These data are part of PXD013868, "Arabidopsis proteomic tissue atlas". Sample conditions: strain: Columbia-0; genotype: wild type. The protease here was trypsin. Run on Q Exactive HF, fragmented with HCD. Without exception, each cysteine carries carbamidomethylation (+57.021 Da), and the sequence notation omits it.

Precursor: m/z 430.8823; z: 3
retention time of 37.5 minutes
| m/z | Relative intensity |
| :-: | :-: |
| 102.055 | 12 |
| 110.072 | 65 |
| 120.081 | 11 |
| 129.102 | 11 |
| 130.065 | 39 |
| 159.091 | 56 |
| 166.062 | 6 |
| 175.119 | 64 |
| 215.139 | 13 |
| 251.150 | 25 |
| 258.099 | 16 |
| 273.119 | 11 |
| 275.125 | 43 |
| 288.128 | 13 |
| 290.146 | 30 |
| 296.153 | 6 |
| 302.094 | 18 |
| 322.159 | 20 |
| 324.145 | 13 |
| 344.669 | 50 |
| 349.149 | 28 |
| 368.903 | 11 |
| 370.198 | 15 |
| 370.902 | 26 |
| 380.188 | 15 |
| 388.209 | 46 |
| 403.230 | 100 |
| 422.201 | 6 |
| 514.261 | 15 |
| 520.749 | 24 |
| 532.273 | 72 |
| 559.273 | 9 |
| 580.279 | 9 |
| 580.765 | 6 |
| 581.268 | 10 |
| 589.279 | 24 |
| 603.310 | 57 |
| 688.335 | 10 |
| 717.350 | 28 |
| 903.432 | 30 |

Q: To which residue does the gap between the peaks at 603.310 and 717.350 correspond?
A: The peaks are 114.040 apart, matching asparagine (N) with residue mass 114.043.

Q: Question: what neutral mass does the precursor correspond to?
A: Neutral mass: 1289.625 Da; formula: (m/z − 1.00728) × 3.

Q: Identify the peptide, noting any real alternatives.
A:
1. IHHWNAELDR - secure, 99%

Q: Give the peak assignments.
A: 102.055 (immonium E), 110.072 (immonium H), 159.091 (immonium W), 175.119 (y1), 251.150 (b2), 273.119 (y2-NH3), 275.125 (int(HH)), 290.146 (y2), 296.153 (int(HW-CO)), 324.145 (int(HW)), 344.669 (b5 2+), 370.198 (b3-H2O), 380.188 (b6 2+), 388.209 (b3), 403.230 (y3), 514.261 (y4-H2O), 520.749 (y8 2+), 532.273 (y4), 580.279 (y9-H2O 2+), 580.765 (y9-NH3 2+), 589.279 (y9 2+), 603.310 (y5), 688.335 (b5), 717.350 (y6), 903.432 (y7)

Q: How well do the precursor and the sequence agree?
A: The calculated m/z is 430.8828, so the error is -1.1 ppm.

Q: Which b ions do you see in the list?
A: b2, b3, b5 and b6.

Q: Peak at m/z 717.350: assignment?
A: The ion y6 accounts for m/z 717.350: the last 6 residues (NAELDR), charge 1+.